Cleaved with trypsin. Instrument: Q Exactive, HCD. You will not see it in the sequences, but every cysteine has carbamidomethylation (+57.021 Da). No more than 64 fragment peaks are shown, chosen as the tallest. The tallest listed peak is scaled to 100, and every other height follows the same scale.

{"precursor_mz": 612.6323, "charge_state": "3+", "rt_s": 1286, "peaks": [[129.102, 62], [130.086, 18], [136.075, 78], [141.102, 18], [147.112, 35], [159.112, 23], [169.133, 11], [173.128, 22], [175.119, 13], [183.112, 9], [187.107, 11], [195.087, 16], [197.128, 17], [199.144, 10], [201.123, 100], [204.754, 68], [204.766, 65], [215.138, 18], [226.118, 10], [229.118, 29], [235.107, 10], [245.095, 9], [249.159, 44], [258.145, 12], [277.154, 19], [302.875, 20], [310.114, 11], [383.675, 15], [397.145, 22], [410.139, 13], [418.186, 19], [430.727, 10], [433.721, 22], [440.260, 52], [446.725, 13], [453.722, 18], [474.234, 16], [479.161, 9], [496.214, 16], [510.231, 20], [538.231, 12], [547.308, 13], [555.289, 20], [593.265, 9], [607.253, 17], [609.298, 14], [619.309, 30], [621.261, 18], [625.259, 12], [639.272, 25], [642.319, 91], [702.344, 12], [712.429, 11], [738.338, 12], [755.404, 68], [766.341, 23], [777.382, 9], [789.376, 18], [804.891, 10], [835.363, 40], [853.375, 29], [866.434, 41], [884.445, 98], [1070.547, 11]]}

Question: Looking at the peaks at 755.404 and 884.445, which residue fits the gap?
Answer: Measured gap 129.041 versus residue mass 129.043: a match to glutamate (E).

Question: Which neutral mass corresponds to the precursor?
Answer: 1834.875 Da; that is (m/z − 1.00728) times 3.

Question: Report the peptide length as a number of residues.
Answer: 16 amino acid residues.

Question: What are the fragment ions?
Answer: 147.112 [y(1)] | 440.260 [y(4)] | 555.289 [y(5)] | 642.319 [y(6)] | 755.404 [y(7)] | 884.445 [y(8)] | 1070.547 [y(10)] | 609.298 [y(11) 2+] | 229.118 [b(2)] | 619.309 [b(5)] | 766.341 [b(6)] | 383.675 [b(6) 2+] | 853.375 [b(7)] | 129.102 [y(1)-H2O] | 130.086 [y(1)-NH3] | 866.434 [y(8)-H2O] | 433.721 [y(8)-H2O 2+] | 702.344 [b(6)-CH4SO] | 789.376 [b(7)-CH4SO] | 835.363 [b(7)-H2O] | 418.186 [b(7)-H2O 2+] | 201.123 [a(2)] | 159.112 [SV-CO internal] | 187.107 [SV internal] | 195.087 [GH internal] | 310.114 [DGH internal] | 397.145 [SDGH internal] | 410.139 [DFM(ox) internal] | 538.231 [KDFM(ox) internal]

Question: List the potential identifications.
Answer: DLKDFM(ox)SVELSDGHVK
How sure: 99%